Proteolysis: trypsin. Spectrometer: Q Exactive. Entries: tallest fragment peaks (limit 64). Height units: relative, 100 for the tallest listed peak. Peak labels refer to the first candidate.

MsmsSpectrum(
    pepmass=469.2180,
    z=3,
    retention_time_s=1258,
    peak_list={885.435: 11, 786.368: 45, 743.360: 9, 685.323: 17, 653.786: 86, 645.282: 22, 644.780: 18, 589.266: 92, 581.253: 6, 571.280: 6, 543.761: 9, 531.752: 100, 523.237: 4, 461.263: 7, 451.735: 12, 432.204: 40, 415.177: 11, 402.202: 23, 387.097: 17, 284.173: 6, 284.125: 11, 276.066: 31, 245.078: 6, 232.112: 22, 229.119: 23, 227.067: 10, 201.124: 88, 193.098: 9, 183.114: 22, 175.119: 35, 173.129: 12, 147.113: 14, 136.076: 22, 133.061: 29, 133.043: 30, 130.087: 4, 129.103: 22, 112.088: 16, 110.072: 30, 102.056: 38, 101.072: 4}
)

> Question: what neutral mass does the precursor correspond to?
M = (m/z − 1.00728) × 3 = 1404.632 Da.

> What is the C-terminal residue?
Arginine, written R.

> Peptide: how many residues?
Its length is 11 residues.

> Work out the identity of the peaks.
175.119 y1 +R, 432.204 y3 +PC[+57.0215], 402.202 y6++ +TNR, 451.735 y7++ +V, 531.752 y8++ +C[+57.0215], 589.266 y9++ +D, 653.786 y10++ +E, 229.119 b2 +VE, 415.177 y3-NH3, 571.280 y4-NH3, 685.323 y5-NH3, 786.368 y6-NH3, 885.435 y7-NH3, 523.237 y8-NH3++, 644.780 y10-H2O++, 201.124 a2, 227.067 int(ED-H2O), 245.078 int(ED), 276.066 int(DC[+57.0215]), 102.056 immonium E, 112.088 immonium R-NH3, 133.043 immonium C(cam), 645.282 y10-H2O++ iso1

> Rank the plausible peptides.
VEDC[+57.0215]VTNRPC[+57.0215]R (confidence 99%)